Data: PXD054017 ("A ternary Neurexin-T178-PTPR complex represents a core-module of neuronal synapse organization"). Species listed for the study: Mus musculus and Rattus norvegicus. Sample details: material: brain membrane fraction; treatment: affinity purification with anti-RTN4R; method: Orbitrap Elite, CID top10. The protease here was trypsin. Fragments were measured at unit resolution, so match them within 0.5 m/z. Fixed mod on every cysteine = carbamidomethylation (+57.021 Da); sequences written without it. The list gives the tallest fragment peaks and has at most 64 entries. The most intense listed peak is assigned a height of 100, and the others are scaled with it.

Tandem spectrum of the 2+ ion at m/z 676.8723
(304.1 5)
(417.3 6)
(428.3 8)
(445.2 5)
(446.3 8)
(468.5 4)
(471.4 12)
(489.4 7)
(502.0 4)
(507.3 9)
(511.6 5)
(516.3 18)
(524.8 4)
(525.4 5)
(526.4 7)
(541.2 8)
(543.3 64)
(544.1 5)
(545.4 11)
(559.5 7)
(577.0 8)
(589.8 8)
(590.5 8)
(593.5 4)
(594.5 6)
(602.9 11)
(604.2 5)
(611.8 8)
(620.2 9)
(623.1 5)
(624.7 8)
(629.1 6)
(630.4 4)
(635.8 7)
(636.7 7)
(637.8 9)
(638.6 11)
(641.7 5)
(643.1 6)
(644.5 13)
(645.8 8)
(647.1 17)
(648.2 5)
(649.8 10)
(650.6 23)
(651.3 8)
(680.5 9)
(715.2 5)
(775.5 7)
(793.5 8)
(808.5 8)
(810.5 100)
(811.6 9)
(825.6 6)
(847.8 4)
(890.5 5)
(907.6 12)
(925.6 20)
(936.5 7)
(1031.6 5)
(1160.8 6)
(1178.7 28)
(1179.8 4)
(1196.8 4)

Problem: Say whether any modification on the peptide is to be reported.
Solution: No reportable modification.

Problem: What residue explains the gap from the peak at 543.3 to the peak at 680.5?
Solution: The match is histidine (H): gap 137.2, residue mass 137.1.

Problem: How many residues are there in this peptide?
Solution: The peptide is 11 residues long.

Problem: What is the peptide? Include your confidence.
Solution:
1. LSARDHQKLER (confidence 99%)

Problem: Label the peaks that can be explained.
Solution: y2 (304.1), y3 (417.3), y4 (545.4), y6 (810.5), y7 (925.6), y8++ (541.2), y9++ (577.0), b4 (428.3), b5 (543.3), b6 (680.5), b7 (808.5), b8 (936.5), b10 (1178.7), y6-NH3 (793.5), y7-H2O (907.6), b5-NH3 (526.4), b9-H2O (1031.6), y6 isotope (811.6), b10 isotope (1179.8)